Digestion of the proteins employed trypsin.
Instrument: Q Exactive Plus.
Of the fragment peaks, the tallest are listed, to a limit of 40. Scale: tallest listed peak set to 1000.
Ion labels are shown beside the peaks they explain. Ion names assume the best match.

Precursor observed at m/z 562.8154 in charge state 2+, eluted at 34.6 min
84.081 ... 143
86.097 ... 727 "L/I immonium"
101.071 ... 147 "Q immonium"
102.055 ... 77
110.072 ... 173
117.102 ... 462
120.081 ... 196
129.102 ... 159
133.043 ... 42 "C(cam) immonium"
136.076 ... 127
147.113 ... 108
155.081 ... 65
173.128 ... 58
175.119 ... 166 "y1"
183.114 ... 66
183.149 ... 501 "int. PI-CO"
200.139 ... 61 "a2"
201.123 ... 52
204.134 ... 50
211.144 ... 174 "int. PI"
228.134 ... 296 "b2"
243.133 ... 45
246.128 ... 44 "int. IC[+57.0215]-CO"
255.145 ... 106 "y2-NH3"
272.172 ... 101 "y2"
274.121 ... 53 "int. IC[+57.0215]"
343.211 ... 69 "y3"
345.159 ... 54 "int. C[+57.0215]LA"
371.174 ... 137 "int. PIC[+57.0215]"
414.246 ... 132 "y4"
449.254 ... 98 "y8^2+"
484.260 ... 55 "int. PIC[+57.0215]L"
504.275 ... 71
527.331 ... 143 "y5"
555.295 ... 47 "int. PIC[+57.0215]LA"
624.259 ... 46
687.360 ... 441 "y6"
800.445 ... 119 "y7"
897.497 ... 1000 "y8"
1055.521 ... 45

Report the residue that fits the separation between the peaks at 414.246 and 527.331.
Subtraction gives 113.085, which matches the residue mass of leucine or isoleucine (L/I) (113.084).

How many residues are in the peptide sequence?
10 amino acid residues.

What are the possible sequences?
VQPIC[+57.0215]LAAPR (prob. 99%)

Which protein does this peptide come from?
Inactive serine protease PAMR1 (A0A8C0SN47), residues 710 to 719 (not unique: other genes encoding it, 3).

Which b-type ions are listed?
b2.

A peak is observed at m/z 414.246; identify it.
m/z 414.246 is due to y4, that is, the last 4 residues (AAPR), charge 1+.

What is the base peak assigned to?
The peak at m/z 897.497 is y8: the last 8 residues (PICLAAPR), charge 1+.